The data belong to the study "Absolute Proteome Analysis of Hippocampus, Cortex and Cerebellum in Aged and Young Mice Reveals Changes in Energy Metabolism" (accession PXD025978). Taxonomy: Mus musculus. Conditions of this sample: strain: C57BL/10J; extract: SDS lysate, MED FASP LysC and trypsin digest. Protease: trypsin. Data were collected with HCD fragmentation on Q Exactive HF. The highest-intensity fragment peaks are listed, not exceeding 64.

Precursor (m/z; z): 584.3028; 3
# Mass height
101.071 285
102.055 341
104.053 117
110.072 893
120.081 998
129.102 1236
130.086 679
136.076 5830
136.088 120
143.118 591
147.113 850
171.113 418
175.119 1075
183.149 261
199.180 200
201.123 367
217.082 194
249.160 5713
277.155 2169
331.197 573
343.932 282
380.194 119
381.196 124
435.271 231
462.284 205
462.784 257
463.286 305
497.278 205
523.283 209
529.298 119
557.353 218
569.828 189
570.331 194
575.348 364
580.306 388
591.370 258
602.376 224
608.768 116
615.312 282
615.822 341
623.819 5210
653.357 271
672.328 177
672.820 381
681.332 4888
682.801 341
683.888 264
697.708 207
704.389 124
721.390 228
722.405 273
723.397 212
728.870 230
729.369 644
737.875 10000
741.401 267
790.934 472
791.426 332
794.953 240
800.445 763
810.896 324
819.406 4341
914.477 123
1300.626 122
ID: IYIDSNNNPERFLR (confidence 99%)
Molecular formula: C77H119N23O24
Precursor mass error: +3.8 ppm
Bonds covered: 9 of 13
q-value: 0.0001
Stretches of unproven order: N7-E10, F12-L13
Labelled peaks:
| m/z | ion |
|---|---|
| 175.119 | y1+ |
| 435.271 | y3+ |
| 591.370 | y4+ |
| 523.283 | y8++ |
| 580.306 | y9++ |
| 623.819 | y10++ |
| 681.332 | y11++ |
| 737.875 | y12++ |
| 819.406 | y13++ |
| 277.155 | b2+ |
| 800.445 | y6-NH3+ |
| 914.477 | y7-NH3+ |
| 672.328 | y11-H2O++ |
| 672.820 | y11-NH3++ |
| 728.870 | y12-H2O++ |
| 810.896 | y13-NH3++ |
| 249.160 | a2+ |
| 102.055 | imm(E) |
| 120.081 | imm(F) |
| 136.076 | imm(Y) |